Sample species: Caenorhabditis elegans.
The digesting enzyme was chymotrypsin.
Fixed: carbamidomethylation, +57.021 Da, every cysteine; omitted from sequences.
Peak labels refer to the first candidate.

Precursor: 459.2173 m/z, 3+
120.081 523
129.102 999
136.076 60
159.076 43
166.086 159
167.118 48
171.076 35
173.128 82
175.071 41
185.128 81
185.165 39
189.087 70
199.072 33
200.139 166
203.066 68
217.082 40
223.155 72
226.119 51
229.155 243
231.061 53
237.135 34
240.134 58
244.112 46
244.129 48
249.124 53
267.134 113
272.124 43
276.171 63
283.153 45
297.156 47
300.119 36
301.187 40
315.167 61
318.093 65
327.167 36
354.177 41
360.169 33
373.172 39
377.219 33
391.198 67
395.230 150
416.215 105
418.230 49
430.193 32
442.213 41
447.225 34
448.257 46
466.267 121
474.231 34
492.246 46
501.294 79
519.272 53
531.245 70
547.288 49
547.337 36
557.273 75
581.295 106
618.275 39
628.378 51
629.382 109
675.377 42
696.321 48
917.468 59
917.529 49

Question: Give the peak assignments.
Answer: immonium F (120.081); y1+ (166.086); y3+ (395.230); y4+ (466.267); y2+ (267.134); y5+ (581.295); internal DAKT (416.215); b3+ (391.198); internal SDD (318.093); b2+ (276.171); internal DAK (315.167); y2-H2O+ (249.124); y6+ (696.321); b4+ (492.246); y4-H2O+ (448.257); internal AKT (301.187); b4-H2O+ (474.231); y3-H2O+ (377.219); internal DDAK (430.193)

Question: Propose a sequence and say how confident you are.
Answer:
1. FKDTTSDDAKTF (prob. 99%)

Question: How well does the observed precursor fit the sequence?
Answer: Calculation gives m/z 459.2174, hence an error of -0.2 ppm.